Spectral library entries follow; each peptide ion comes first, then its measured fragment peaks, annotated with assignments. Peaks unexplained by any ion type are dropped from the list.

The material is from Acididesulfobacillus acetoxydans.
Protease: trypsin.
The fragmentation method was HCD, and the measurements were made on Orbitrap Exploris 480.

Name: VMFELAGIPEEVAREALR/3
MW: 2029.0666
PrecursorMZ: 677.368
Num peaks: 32
102.056 2 immonium E
104.053 4 immonium M
120.081 21 immonium F
175.120 11 y1+
185.130 3 LA internal
203.122 43 a2+
231.117 29 b2+
242.149 2 LAG internal
249.125 10 FE-CO internal
277.120 21 FE internal
359.243 3 y3+
378.188 9 b3+
390.206 11 FEL internal
408.160 9 MFE internal
472.271 5 y8++
507.231 7 b4+
521.246 3 MFEL internal
576.805 9 y10-NH3++
585.320 36 y10++
620.308 3 b5+
641.861 8 y11++
670.373 85 y12++
705.893 100 y13++
762.435 75 y14++
814.494 2 y7+
817.953 5 y15-H2O++
826.957 42 y15++
900.493 93 y16++
966.014 9 y17++
966.513 11 y17++ isotope
1152.603 11 y10-NH3+
1169.627 6 y10+
Estimated probability: 99%

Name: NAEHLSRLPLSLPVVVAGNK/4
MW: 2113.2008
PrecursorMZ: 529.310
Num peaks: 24
102.055 38 immonium E
129.103 54 y1-H2O+
147.114 14 y1+
261.158 21 y2+
318.181 34 y3+
389.218 82 y4+
392.241 20 y8++
461.253 20 b8++
488.285 67 y5+
509.783 14 b9++
566.322 26 b10++
587.352 64 y6+
600.832 75 b11-H2O++
609.837 100 b11++
657.386 74 b12-H2O++
657.876 53 b12-NH3++
666.376 63 b12++
686.424 13 y7+
714.906 20 b13++
715.410 27 b13++ isotope
764.439 36 b14++
783.472 17 y8+
921.493 15 b8+
1331.752 16 b12+
Estimated probability: 99%